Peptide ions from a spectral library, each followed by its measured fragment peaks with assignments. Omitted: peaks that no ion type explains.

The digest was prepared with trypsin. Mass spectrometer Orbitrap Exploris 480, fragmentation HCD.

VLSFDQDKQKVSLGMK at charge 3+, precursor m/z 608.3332
101.071 2 imm Q
120.081 4 imm F
129.103 10 y1-H2O
130.086 3 y1-NH3
147.114 7 y1
173.128 3 LS-CO internal
185.166 61 a2
201.123 3 LS internal
207.114 8 SF-CO internal
213.161 18 b2
214.162 2 b2 isotope
235.107 3 SF internal
278.154 4 y2
300.192 2 b3
335.177 8 y3
448.255 4 y4
509.803 4 y9++
535.293 13 y5
537.615 5 y14+++
575.308 6 y15+++
602.654 3 parent-NH3+++
622.340 3 y11-H2O++
622.846 9 y11-NH3++
631.356 8 y11++
634.360 8 y6
688.868 16 y12++
762.405 16 y13++
796.911 6 y14-H2O++
797.413 9 y14-NH3++
805.919 100 y14++
853.461 5 y15-H2O++
853.941 4 y15-NH3++
862.463 21 y15++
862.962 27 y15++ isotope
890.520 5 y8
1018.610 4 y9
1133.643 4 y10
Estimated confidence: secure, 99%

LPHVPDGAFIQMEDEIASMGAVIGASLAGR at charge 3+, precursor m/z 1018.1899
120.082 11 imm F
175.121 11 y1
232.142 11 y2
245.080 9 ED internal
303.178 9 y3
503.299 14 y5
574.334 18 y6
631.357 86 y7
653.839 8 b12++
744.438 72 y8
775.878 16 b14++
840.393 37 b15++
843.508 36 y9
914.553 24 y10
934.492 11 b9
971.569 100 y11
1047.567 11 b10
1102.630 29 y12
1175.651 23 b11
1189.649 52 y13
1373.765 14 y15
1435.730 11 b13
1679.794 10 b15
Estimated confidence: secure, 99%